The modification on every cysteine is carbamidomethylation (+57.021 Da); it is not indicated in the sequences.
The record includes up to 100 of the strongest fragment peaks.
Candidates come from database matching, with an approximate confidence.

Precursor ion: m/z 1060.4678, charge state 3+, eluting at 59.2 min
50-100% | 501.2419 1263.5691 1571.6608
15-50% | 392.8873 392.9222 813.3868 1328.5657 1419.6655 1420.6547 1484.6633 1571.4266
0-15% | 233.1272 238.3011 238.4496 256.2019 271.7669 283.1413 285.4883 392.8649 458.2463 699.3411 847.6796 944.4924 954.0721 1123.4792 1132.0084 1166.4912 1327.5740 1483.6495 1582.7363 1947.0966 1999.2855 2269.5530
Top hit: NAPYGGAGGGGSGYMGSGVVGVGFYM(ox)GGPTPNDR
Probability: 0.90
Modifications: oxidation on M26 | Formula: C136H199N39O46S2 | Precursor error: -1.8 ppm | Source protein: Putative p30 dbc protein (G4VSY1) | Protein positions: 8-41 | Species: Schistosoma mansoni | Residues whose order the peaks leave open: N1-P3, Y4-Y14, M15-V19, G21-V22, G23-F24, Y25-M26, P29-T30, P31-R34
Labelled peaks:
mz,ion
1263.5691,y12-CH4SO
501.2419,y4
813.3868,y8
1419.6655,y14-CH4SO
1484.6633,y14 iso1
1483.6495,y14
1166.4912,b14
1327.5740,y12
699.3411,y6
283.1413,b3
1582.7363,y15
1123.4792,y10

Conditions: Sample organism: Schistosoma mansoni. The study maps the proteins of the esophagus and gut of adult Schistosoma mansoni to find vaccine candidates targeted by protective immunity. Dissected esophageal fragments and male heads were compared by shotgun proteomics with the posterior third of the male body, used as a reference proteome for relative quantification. Experimental condition: material: esophageal fragment; time: adult, 45 days after mouse infection. The proteins were cleaved with trypsin.